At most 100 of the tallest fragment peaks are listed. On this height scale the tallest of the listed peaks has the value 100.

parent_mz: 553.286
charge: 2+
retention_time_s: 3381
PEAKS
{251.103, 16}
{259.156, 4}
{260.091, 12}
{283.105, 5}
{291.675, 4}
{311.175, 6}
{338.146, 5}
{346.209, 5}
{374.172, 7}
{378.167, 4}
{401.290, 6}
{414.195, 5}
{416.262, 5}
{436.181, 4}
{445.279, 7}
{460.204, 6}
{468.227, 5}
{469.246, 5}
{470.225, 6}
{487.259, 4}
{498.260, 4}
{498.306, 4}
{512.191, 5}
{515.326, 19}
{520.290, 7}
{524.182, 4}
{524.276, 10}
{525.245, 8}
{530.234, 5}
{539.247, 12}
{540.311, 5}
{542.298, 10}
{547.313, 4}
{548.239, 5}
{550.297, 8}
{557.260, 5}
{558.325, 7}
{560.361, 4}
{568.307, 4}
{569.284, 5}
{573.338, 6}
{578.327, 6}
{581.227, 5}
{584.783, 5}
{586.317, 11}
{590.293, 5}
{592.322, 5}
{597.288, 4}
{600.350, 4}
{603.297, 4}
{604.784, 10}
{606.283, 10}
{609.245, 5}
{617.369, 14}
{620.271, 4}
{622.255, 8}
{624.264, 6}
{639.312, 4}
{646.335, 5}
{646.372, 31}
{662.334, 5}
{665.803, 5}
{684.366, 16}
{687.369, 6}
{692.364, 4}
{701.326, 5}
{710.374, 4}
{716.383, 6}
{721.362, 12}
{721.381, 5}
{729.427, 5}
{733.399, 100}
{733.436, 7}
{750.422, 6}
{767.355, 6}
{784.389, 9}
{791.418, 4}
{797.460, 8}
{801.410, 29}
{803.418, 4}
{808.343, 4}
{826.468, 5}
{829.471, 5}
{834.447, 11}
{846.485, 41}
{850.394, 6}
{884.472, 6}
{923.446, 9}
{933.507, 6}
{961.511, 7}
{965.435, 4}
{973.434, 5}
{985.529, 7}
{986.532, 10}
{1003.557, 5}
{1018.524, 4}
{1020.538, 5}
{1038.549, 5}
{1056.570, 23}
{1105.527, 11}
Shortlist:
- SGDLSMNLLR: 0.99
PTMs: none
Intensity explained: 29%
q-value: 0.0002
Protein's organism: Homo sapiens
Residues the ladder does not order: L8-R10
Fragment assignments:
  260.09 b3
  401.29 y3
  460.20 b5
  498.31 y4-NH3
  515.33 y4
  646.37 y5
  716.38 y6-NH3
  733.40 y6
  829.47 y7-NH3
  846.49 y7
  961.51 y8
  1018.52 y9

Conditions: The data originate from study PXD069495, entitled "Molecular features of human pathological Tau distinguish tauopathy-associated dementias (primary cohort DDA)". Sample origin: Homo sapiens. Recorded for this sample: material: cerebral cortex; clinical group: Alzheimer disease; extract: sarkosyl-insoluble fraction. Proteins were digested with trypsin. Data were collected on timsTOF Pro.